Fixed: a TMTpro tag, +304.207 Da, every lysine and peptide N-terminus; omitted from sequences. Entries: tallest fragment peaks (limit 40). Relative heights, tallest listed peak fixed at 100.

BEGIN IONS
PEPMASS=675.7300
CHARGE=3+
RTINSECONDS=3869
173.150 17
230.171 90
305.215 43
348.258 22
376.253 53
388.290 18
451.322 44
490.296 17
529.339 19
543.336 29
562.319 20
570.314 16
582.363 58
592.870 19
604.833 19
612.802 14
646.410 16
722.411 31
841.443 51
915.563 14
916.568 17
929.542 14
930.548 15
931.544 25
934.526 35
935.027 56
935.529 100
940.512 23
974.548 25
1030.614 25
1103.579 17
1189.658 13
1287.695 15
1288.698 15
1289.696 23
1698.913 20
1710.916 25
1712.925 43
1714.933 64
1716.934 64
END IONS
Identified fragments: 451.322 = y1 +K | 582.363 = y2 +M | 841.443 = y5 +GSD | 940.512 = y6 +V | 1103.579 = y7 +Y | 376.253 = b1 +A | 490.296 = b2 +N | 543.336 = b4++ +KY | 592.870 = b5++ +V | 722.411 = b8++ +GSD | 348.258 = a1 | 305.215 = whole tag
Peptide: ANKYVGSDMK (0.99)
Modified residues: only the fixed ones
Chemical formula: C71[13C]21H152N16[15N]6O25S
Monoisotopic mass: 2024.1546 Da
Error: +6.7 ppm
Intensity explained: 33%
From protein: Prolow-density lipoprotein receptor-related protein 1 (Lrp1, Q91ZX7)
Observed mass: 2024.168 Da
Residues the ladder does not order: G6-D8

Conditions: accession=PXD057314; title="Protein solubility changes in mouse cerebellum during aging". Taxon: Mus musculus. Sample details: run type: fraction series; material: cerebellum; fraction: 20. Digest: trypsin. Instrument = Orbitrap Exploris 480; fragmentation = HCD.